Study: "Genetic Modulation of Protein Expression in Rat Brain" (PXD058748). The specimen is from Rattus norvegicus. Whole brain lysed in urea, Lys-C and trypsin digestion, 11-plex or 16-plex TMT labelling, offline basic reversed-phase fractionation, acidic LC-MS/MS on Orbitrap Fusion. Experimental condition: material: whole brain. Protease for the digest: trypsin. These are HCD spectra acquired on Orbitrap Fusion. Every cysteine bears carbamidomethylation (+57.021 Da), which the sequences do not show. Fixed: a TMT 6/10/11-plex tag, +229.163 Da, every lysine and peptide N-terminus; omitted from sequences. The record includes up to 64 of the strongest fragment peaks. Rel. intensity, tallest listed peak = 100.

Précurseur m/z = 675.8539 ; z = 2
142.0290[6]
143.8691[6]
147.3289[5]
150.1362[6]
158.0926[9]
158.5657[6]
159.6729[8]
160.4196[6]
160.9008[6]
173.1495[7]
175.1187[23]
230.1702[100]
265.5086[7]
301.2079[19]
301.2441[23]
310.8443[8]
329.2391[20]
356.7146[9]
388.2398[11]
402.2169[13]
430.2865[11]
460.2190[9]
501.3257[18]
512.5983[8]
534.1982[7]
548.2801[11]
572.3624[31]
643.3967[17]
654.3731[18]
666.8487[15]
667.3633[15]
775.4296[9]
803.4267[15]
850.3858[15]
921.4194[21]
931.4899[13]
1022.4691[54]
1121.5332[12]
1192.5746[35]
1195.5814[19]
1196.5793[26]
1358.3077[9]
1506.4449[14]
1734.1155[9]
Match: VTAAACAGASSR, 99%
Modified residues: only the fixed ones | Error: +0.6 ppm | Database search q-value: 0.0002 | Observed mass: 1349.693 Da | Residues whose order the peaks leave open: A7-G8, A9-S11
Fragment matches:
* 158.0926 = y1-17
* 175.1187 = y1
* 230.1702 = whole tag
* 301.2441 = a1
* 329.2391 = b1
* 430.2865 = b2
* 460.2190 = y5-17
* 501.3257 = b3
* 548.2801 = y6
* 572.3624 = b4
* 643.3967 = b5
* 666.8487 = precursor-18^2
* 775.4296 = a6
* 803.4267 = b6
* 850.3858 = y9
* 921.4194 = y10
* 931.4899 = b8
* 1022.4691 = y11